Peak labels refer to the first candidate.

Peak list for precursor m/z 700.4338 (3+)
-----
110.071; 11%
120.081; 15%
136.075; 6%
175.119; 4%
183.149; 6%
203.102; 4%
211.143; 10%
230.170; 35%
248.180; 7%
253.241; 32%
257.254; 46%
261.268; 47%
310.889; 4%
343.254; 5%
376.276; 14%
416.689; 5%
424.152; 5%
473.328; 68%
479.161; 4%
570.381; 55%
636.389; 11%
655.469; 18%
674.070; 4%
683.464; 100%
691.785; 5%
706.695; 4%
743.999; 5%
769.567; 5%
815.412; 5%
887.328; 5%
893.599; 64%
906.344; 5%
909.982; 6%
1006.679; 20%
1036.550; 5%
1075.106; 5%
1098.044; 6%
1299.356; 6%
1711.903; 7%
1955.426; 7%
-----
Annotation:
y1 376.28
y2 473.33
y3 636.39
b1 343.25
b3 570.38
b4 683.46
b6 893.60
b7 1006.68
a4 655.47
int IP-CO 183.15
int IP 211.14
imm(Y) 136.08
cleaved tag 230.17
Possible sequences:
1. (tmt)-LLNIPLIVTEQYPK(tmt) - 0.99
Mods: a TMT 6/10/11-plex tag on the N-terminus and a TMT 6/10/11-plex tag on K14
Share of listed intensity explained: 61%
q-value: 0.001
From protein: DNA helicase MCM9 (MGAL_10B007533, A0A8B6C0A4)
Protein positions: 48-61
Protein's organism: Mytilus galloprovincialis

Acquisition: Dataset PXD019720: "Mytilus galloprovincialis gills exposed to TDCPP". The sample was prepared from Mytilus galloprovincialis. Conditions of this sample: run type: fraction series; material: gills; mixed conditions: control, solvent control (acetone) and TDCPP 10 µg/L at 7 and 28 days; extract: high pH reversed-phase peptide fraction; fraction: fraction 8. The enzyme used for digestion was trypsin. Measured on LTQ Orbitrap Elite.